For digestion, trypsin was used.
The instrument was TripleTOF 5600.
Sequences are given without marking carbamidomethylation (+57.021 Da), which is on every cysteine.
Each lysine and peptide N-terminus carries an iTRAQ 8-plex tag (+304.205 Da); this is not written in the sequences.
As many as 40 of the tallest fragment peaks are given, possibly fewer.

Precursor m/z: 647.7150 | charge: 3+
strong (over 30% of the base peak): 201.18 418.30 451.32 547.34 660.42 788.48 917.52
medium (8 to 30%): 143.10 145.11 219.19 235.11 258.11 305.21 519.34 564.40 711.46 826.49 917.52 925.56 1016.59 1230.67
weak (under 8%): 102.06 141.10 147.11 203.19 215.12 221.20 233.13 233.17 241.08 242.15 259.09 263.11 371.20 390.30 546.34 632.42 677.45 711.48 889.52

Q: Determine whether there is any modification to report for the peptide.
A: No, none.

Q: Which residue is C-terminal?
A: Lysine, symbol K.

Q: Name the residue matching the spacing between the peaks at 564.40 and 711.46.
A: It works out to 147.06, which fits phenylalanine (F) (residue mass 147.07).

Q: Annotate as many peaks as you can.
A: 451.32: y1; 564.40: y2; 711.46: y3; 826.49: y4; 925.56: y5; 418.30: b1; 547.34: b2; 660.42: b3; 788.48: b4; 917.52: b5; 1016.59: b6; 1230.67: b8; 390.30: a1; 519.34: a2; 632.42: a3; 305.21: intact tag

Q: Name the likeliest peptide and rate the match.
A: LELQEVVDFLK, secure, 99%

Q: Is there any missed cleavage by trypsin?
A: Missed cleavages: none.

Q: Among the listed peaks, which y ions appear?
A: y1, y2, y3, y4 and y5.